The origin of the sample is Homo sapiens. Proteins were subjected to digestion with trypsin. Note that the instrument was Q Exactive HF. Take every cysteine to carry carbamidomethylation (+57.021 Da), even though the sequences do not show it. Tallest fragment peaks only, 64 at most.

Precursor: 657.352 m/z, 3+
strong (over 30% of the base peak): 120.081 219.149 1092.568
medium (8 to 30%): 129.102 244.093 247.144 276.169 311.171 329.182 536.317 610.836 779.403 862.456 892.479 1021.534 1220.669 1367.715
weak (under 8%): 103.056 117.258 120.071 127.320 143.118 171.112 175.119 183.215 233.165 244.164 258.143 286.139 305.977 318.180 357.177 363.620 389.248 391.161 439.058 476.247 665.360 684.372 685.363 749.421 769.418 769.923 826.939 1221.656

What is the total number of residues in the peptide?
The peptide has 17 residues.

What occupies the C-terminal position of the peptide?
R, arginine.

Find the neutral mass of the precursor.
1969.034 Da, where the mass equals 3 times (m/z − 1.00728).

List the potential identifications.
FVADGIFKAELNEFLTR
Posterior probability: 0.99
Close rivals: none found

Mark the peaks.
imm. F 120.081
internal VA-CO 143.118
internal VA 171.112
y1 175.119
a2 219.149
internal NE 244.093
b2 247.144
y2 276.169
internal VAD 286.139
internal KAE-H2O 311.171
b3 318.180
internal KAE 329.182
internal ELN 357.177
y3 389.248
internal NEF 391.161
internal FKAE 476.247
y4 536.317
y10++ 610.836
y5 665.360
y11++ 684.372
y13++ 769.418
y13++ isotope 769.923
y6 779.403
y14++ 826.939
y15++ 862.456
y7 892.479
y8 1021.534
y9 1092.568
y10 1220.669
y11 1367.715

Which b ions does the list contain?
b2 and b3.

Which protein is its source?
Small ribosomal subunit protein uS3 (RPS3, P23396), residues 11 to 27.